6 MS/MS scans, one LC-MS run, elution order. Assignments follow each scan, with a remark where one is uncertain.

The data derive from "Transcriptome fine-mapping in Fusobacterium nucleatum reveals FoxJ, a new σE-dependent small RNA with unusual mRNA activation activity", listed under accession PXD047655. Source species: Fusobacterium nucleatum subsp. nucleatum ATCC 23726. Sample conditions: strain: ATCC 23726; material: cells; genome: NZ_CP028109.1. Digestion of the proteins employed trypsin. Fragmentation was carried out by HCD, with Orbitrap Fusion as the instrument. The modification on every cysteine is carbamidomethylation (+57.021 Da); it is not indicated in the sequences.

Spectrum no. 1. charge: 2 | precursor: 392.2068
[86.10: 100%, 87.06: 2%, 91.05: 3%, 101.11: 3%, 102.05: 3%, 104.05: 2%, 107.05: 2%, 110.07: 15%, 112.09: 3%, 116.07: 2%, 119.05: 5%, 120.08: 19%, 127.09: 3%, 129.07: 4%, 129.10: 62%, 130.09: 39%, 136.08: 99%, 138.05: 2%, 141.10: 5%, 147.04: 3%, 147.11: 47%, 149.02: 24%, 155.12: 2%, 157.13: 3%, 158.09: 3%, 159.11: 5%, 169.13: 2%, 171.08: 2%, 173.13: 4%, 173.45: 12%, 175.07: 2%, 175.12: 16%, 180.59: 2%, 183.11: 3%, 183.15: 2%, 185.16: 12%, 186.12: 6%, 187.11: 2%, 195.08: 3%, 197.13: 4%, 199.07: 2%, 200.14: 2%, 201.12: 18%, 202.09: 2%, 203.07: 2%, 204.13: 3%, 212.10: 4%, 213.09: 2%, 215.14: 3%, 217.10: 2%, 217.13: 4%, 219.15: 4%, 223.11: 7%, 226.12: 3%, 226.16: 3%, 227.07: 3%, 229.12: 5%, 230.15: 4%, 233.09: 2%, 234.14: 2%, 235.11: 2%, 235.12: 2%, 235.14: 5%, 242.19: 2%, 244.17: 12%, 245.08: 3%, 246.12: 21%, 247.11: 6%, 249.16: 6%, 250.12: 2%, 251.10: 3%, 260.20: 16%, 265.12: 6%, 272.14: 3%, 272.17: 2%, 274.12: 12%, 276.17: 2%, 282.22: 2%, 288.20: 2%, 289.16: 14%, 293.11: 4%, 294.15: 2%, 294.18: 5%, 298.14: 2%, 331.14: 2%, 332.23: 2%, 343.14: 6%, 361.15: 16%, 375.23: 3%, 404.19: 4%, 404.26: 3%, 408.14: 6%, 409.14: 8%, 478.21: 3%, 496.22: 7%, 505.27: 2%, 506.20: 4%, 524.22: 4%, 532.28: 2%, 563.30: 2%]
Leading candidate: unknown

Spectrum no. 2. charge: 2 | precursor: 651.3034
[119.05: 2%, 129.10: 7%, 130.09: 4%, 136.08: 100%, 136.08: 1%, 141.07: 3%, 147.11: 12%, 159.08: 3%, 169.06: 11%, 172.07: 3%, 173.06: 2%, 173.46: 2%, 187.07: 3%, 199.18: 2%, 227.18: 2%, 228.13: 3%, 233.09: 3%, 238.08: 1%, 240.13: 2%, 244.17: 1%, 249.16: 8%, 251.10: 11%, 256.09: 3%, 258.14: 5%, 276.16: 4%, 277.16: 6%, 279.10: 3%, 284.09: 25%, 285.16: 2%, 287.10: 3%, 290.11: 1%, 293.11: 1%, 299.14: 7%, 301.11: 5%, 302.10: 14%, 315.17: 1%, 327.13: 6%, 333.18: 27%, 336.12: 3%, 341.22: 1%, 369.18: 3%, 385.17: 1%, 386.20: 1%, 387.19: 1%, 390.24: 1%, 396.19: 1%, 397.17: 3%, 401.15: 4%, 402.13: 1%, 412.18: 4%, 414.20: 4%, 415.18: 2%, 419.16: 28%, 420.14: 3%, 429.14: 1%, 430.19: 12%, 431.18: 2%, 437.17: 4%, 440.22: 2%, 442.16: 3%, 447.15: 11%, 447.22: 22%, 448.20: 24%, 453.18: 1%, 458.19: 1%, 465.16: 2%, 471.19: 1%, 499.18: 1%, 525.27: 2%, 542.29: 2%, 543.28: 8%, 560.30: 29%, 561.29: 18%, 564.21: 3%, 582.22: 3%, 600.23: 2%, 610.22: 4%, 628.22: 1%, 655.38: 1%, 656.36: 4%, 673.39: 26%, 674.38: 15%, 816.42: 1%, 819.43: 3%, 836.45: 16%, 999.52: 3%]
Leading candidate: no peptide assigned
Part of the spectrum fits: EGDYYILNGEK/2 at m/z 650.81, with y(1) 147.11, b(2) 187.07, y(2) 276.16, b(3) 302.10, y(3) 333.18, y(4) 447.22, b(4) 465.16, y(5) 560.30, b(5) 628.22, y(6) 673.39, y(7) 836.45, y(8) 999.52

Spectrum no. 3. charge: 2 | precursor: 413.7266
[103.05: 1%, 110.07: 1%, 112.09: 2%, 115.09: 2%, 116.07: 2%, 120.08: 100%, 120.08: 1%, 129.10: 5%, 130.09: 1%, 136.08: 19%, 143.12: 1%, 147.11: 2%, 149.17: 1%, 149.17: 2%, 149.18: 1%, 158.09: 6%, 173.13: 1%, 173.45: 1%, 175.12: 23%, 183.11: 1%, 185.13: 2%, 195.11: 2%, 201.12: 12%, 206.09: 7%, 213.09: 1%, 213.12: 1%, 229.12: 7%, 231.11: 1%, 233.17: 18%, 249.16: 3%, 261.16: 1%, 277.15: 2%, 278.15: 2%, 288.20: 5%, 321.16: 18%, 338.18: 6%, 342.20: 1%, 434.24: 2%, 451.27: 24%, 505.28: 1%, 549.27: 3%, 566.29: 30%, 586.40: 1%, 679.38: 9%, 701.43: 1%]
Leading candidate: none found

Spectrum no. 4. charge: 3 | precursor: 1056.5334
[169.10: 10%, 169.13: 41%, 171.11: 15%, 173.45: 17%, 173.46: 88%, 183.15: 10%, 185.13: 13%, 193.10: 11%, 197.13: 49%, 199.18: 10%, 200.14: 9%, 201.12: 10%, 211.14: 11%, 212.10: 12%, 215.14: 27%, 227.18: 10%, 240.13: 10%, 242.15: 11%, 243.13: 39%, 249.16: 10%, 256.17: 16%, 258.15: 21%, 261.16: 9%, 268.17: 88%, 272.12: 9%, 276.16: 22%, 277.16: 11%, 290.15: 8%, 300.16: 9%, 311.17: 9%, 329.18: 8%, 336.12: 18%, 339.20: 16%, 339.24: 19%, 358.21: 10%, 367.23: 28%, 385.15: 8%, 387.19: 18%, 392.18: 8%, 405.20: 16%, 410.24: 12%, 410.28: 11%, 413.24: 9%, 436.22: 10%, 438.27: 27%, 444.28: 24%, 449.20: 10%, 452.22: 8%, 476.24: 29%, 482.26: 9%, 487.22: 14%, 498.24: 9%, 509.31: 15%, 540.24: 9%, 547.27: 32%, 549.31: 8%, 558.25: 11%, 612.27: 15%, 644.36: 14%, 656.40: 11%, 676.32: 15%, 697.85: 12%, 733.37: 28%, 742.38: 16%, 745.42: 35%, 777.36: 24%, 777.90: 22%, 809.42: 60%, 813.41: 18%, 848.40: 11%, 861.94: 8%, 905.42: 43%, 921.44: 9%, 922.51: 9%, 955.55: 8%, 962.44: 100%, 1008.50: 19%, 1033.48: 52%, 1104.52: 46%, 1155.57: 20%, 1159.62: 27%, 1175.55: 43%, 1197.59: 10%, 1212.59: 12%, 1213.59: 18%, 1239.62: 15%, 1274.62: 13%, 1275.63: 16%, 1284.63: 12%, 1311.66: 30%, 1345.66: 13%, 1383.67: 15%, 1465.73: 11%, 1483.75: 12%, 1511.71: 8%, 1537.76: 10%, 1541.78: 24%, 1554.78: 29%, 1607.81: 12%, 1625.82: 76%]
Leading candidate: none found

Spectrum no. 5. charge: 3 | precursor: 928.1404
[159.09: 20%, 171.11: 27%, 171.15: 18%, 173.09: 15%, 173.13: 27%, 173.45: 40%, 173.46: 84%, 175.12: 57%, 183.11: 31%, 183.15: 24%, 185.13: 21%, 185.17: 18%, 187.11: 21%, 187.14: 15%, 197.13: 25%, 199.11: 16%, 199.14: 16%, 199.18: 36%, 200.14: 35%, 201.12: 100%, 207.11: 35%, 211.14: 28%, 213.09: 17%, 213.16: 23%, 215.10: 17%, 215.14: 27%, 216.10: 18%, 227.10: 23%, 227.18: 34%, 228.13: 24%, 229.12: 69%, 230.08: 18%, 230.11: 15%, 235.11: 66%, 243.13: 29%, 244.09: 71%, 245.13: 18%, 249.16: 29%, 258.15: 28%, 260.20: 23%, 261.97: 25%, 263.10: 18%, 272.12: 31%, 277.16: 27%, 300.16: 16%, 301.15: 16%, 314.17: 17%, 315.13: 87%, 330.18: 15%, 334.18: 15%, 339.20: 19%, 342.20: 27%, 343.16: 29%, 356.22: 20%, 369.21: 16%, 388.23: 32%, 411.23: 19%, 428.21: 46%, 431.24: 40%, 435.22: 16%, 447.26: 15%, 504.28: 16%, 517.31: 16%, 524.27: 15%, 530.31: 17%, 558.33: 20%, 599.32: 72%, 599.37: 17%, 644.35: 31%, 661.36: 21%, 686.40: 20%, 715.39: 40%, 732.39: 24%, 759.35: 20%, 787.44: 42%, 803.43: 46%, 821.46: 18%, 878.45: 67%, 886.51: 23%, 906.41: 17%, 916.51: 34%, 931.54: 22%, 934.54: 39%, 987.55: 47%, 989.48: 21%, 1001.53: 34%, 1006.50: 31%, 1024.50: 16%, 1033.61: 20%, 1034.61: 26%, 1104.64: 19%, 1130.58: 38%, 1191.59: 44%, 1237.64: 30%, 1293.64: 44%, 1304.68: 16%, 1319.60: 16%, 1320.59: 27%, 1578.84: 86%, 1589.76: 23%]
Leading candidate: none found

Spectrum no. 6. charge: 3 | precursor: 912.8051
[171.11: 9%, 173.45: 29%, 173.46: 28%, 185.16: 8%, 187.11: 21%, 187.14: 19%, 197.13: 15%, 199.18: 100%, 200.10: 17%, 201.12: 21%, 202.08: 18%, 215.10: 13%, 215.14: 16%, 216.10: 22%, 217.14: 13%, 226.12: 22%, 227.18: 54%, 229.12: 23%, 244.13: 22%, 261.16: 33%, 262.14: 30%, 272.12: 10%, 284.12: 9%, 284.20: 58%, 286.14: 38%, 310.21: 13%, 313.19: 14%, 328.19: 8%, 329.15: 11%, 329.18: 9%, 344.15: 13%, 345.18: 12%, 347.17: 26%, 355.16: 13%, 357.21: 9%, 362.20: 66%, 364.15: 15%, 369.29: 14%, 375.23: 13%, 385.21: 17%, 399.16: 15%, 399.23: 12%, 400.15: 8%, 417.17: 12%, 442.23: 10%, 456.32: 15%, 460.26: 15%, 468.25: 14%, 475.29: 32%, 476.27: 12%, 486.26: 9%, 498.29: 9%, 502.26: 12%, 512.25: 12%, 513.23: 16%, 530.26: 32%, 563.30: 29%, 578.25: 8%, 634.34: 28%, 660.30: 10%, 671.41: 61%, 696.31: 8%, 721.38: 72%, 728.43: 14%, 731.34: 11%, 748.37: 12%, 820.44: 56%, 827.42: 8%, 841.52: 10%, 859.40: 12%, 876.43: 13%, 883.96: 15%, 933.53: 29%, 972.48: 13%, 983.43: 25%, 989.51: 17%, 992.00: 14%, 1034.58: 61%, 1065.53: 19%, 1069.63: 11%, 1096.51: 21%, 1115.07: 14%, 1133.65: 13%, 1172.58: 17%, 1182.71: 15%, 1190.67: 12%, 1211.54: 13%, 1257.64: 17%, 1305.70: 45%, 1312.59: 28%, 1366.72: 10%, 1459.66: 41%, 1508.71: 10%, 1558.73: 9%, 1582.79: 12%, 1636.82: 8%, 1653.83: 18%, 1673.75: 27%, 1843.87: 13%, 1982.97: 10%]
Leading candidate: no reliable match
Part of the spectrum fits: MLVNSVIDLIGNTPLVK/2 at m/z 913.53, with y(4) 456.32, y(6) 671.41, y(7) 728.43, y(8) 841.52, y(10) 1069.63, y(11) 1182.71